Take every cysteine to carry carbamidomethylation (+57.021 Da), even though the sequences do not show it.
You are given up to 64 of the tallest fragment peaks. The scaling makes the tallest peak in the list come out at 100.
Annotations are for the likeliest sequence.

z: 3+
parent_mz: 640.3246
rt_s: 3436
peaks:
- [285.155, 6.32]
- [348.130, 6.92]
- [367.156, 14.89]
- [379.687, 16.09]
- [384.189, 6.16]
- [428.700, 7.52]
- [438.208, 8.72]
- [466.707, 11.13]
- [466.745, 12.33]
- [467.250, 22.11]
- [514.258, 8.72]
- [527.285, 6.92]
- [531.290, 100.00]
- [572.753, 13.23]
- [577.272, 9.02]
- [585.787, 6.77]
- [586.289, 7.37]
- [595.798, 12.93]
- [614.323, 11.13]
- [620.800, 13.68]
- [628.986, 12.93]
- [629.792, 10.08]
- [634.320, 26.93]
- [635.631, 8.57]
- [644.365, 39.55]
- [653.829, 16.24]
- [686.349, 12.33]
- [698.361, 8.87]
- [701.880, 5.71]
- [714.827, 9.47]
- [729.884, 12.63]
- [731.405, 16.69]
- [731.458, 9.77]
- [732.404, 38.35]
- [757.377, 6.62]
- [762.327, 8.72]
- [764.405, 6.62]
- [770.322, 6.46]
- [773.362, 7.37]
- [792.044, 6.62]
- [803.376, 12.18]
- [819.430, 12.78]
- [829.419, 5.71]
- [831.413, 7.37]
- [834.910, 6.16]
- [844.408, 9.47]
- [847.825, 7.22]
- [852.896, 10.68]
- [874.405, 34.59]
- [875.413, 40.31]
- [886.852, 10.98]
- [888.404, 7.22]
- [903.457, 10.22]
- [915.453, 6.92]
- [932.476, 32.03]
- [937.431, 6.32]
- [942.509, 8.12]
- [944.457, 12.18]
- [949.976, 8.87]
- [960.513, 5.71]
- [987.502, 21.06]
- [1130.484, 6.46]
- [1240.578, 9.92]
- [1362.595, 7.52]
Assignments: b8-H2O++ 428.700; y8++ 466.745; y4-NH3 514.258; y4 531.290; b11-H2O++ 585.787; b11-H2O++ isotope 586.289; b12-NH3++ 629.792; p-H2O+++ 634.320; y5 644.365; y13++ 729.884; y6 731.405; b7 803.376; y15-NH3++ 844.408; b8 874.405; y16++ 903.457; y8-NH3 915.453; y8 932.476; b9 987.502
Possible sequences:
- LTMDRADAINSSILNER | 0.99
Modified residues: none | Molecular formula: C78H135N25O29S | Cleavages seen: 8 of 16 | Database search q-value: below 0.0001 | Protein's organism: Flavobacterium johnsoniae

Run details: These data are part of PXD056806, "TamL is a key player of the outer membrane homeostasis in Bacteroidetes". The sample derives from Flavobacterium johnsoniae. Experimental condition: medium: CYE medium. Protein digestion was performed with trypsin. What were the spectra measured on? timsTOF Pro.